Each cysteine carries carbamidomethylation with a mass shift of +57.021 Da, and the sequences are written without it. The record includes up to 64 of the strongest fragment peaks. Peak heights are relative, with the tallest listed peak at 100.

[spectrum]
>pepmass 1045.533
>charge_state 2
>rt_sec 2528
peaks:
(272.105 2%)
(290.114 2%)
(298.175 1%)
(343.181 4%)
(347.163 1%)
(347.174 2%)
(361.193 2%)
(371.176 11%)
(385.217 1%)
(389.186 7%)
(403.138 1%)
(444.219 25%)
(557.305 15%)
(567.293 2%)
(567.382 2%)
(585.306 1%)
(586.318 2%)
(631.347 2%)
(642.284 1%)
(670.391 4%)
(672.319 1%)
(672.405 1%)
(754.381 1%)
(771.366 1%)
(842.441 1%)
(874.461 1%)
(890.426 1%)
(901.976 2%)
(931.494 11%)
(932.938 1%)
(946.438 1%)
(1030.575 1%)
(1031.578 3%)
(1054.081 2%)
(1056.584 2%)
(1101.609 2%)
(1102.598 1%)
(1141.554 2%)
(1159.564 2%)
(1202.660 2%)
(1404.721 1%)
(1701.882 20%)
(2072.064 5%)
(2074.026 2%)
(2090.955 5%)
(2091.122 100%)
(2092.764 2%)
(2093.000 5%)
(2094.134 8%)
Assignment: AMSVPVTSDTAVGGFILPGDR
Est. probability: 0.99
Runners-up: none close
Modified residues: none | Monoisotopic mass: 2089.0514 Da | Matched intensity: 42% | Bonds covered: 12 of 20 | Observed mass: 2089.051 Da | Order taken from the database: A1-S3, P5-V6, S8-D9, G13-F15, G19-R21
Peak identities: 347.16 y3, 444.22 y4, 557.31 y5, 670.39 y6, 931.49 y9, 1030.58 y10, 1101.61 y11, 1202.66 y12, 1404.72 y14, 1701.88 y17, 290.11 b3, 389.19 b4, 585.31 b6, 1159.56 b12, 842.44 y17-H2O²⁺, 272.11 b3-H2O, 371.18 b4-H2O, 567.29 b6-H2O, 1141.55 b12-H2O, 361.19 a4, 298.18 internal-PVT

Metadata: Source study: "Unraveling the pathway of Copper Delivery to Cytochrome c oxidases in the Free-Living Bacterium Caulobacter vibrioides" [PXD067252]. This one is from Caulobacter vibrioides NA1000. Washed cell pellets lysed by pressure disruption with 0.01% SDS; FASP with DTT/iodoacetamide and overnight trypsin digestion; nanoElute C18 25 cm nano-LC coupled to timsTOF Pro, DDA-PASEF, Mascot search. Recorded for this sample: strain: NA1000; material: whole cells. Digested with trypsin. Run on timsTOF Pro.